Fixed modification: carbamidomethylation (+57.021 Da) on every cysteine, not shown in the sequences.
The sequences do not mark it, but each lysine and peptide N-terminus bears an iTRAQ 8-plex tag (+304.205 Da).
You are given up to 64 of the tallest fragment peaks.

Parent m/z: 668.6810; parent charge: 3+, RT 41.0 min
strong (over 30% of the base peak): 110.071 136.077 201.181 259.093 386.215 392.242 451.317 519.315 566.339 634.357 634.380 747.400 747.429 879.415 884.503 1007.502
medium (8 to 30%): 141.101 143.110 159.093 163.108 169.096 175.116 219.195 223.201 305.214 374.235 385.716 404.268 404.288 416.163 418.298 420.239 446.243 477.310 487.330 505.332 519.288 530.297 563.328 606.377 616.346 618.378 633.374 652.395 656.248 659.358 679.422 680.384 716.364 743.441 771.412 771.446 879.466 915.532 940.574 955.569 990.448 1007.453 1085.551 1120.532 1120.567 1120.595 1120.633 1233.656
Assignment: SLEHLLQYGEQNIR (0.99)
Elemental formula: C81[13C]7H142N25[15N]O27
Error: -26.5 ppm
Share of listed intensity explained: 40%
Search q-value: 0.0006
From protein: 26S proteasome non-ATPase regulatory subunit 2 homolog (Ahy_A03g015199, A0A445E060)
Organism: Arachis hypogaea
Neutral mass: 2003.021 Da
Residues whose order the peaks leave open: Q11-I13
Annotated peaks: 175.12 y1; 530.30 y4; 659.36 y5; 716.36 y6; 879.42 y7; 1007.50 y8; 1120.57 y9; 1233.66 y10; 392.24 b1; 505.33 b2; 634.38 b3; 771.41 b4; 386.22 b4^2; 884.50 b5; 563.33 b7^2; 990.45 y8-17; 616.35 b3-18; 606.38 a3; 110.07 Imm-H; 136.08 Imm-Y

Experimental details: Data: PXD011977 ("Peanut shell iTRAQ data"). Derived from Arachis hypogaea. iTRAQ-labelled peptides pooled, fractionated by high-pH (pH 9.8) reversed-phase HPLC on a Prominence system, fractions analysed on a TripleTOF 5600. Sample conditions: run type: fraction series; material: shell; extract: high-pH reversed-phase peptide fraction; itraq channels: mixed treatment conditions. Proteins were cut into peptides with trypsin. The peptides were measured on TripleTOF 5600.